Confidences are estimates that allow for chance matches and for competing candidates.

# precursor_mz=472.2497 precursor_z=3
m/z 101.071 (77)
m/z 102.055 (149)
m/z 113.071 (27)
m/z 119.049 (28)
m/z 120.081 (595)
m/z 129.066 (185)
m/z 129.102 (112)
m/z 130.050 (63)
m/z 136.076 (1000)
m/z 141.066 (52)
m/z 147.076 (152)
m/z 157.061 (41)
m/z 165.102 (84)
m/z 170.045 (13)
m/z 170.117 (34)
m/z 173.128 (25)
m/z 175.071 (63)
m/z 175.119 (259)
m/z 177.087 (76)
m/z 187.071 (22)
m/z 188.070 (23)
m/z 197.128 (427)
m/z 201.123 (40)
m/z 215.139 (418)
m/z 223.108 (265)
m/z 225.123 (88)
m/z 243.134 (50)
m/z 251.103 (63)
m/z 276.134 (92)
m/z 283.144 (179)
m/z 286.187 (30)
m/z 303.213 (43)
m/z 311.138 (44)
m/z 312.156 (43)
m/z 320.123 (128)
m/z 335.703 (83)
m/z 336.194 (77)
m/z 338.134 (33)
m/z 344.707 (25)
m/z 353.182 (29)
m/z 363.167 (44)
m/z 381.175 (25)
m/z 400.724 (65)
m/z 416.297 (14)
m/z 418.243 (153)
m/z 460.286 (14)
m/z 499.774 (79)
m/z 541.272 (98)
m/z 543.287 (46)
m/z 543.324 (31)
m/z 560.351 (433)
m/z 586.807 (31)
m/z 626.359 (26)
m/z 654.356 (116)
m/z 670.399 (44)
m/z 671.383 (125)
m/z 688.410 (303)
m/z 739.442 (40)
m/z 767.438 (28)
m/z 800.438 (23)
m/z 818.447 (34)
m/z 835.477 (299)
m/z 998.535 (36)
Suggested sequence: ELSSYFQSGLKR
Chance of being right: 0.99
PTMs: none
Formula: C63H99N17O20
Theoretical neutral mass: 1413.7252 Da
Bonds covered: 9 of 11
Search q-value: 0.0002
From protein: Phycobiliprotein ApcE (apcE, P28035)
Location: 42-53
Interpreted peaks: imm. Y = 136.076, imm. F = 120.081, y5 = 560.351, a2 = 215.139, y6 = 688.410, y7 = 835.477, int SY-CO = 223.108, y1 = 175.119, int YF-CO = 283.144, y7 2+ = 418.243, int SS-CO = 147.076, a1 = 102.055, int SSY-H2O = 320.123, y6-NH3 = 671.383, int FQ = 276.134, b2-H2O = 225.123, y6-H2O 2+ = 335.703, y8 2+ = 499.774, imm. Q = 101.071, y6-NH3 2+ = 336.194, int SY = 251.103, int SS = 175.071, b2 = 243.134, y9 2+ = 543.287, y6-H2O = 670.399, int YF = 311.138, int FQS = 363.167, b3-H2O = 312.156, y2 = 303.213, int SS-H2O = 157.061, int LS = 201.123, y8 = 998.535, y7-NH3 = 818.447, int SSY = 338.134, y10 2+ = 586.807, y5-NH3 = 543.324, y2-NH3 = 286.187, int LS-CO = 173.128, y6 2+ = 344.707, y3 = 416.297

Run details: The sample is from Synechococcus elongatus PCC 7942 = FACHB-805. Conditions of this sample: strain: PCC 7942; material: isolated thylakoid membranes; genotype: wild type; medium: BG11; treatment: growth light (40 µmol photons m-2 s-1); time: 14 days. Proteolytic enzyme: trypsin. These spectra were measured on Q Exactive.